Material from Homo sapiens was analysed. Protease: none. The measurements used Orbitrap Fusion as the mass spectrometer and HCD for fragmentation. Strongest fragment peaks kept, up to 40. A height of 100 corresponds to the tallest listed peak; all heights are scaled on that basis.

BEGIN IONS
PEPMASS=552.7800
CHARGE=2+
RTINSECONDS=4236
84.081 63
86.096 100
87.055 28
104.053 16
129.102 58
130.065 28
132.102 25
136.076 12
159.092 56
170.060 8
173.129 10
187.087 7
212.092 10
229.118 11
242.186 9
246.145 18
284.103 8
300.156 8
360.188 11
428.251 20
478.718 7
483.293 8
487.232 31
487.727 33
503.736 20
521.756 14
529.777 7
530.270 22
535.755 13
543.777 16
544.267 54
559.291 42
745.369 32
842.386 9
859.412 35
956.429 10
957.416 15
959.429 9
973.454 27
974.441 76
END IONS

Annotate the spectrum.
132.102 y1 +L; 246.145 y2 +N; 360.188 y3 +N; 242.186 b2 +KL; 428.251 b4 +GE; 559.291 b5 +M; 745.369 b6 +W; 859.412 b7 +N; 973.454 b8 +N; 487.232 b8 2+; 229.118 y2-NH3; 959.429 y8-NH3; 842.386 b7-NH3; 956.429 b8-NH3; 478.718 b8-NH3 2+; 543.777 precursor-H2O 2+; 544.267 precursor-NH3 2+; 300.156 int LGE; 84.081 Imm-K-NH3; 86.096 Imm-L/I; 87.055 Imm-N; 104.053 Imm-M; 159.092 Imm-W

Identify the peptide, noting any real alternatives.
{"KLGEMWNNL": "near certain, 99%"}

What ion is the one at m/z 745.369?
The signal at m/z 745.369 corresponds to b6, namely the first 6 residues (KLGEMW), charge 1+.